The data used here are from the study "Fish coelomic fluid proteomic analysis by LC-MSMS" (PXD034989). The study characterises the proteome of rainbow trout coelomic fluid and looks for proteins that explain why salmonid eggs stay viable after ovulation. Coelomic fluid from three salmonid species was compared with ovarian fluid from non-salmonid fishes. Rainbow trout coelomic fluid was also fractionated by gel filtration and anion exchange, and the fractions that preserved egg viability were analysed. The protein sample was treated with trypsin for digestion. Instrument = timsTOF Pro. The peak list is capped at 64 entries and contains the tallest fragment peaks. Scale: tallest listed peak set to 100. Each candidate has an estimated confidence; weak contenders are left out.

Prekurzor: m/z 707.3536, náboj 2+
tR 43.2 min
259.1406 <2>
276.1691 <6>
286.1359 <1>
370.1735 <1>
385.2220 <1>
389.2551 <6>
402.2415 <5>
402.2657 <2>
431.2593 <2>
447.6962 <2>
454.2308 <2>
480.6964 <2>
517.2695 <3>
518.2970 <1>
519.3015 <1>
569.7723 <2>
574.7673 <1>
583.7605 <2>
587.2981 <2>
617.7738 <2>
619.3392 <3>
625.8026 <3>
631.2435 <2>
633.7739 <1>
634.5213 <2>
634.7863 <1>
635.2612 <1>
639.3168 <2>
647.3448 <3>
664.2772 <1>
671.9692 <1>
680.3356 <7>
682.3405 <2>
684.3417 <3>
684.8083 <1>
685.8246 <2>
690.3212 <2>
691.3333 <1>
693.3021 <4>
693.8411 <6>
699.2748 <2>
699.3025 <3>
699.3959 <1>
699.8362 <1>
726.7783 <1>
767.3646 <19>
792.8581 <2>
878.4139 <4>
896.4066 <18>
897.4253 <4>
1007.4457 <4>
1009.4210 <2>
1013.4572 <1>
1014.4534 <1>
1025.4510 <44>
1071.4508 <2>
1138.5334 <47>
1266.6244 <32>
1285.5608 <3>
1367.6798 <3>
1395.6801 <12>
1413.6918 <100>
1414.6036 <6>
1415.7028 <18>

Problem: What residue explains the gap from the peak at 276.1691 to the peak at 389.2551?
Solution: Between the peaks lies a gap of 113.0860, matching leucine or isoleucine (L/I), for which the residue mass is 113.0841.

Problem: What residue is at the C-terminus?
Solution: R (arginine).

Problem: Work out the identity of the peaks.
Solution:
* 402.2415 = y3
* 517.2695 = y4
* 680.3356 = y5
* 767.3646 = y6
* 896.4066 = y7
* 1025.4510 = y8
* 1138.5334 = y9
* 569.7723 = y9 2+
* 1266.6244 = y10
* 276.1691 = b2
* 389.2551 = b3
* 518.2970 = b4
* 647.3448 = b5
* 897.4253 = b7
* 385.2220 = y3-NH3
* 1007.4457 = y8-H2O
* 259.1406 = b2-NH3
* 619.3392 = a5
* 1413.6918 = p

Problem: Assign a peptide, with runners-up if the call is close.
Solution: FKLEESYDLNR
Estimated probability: 99%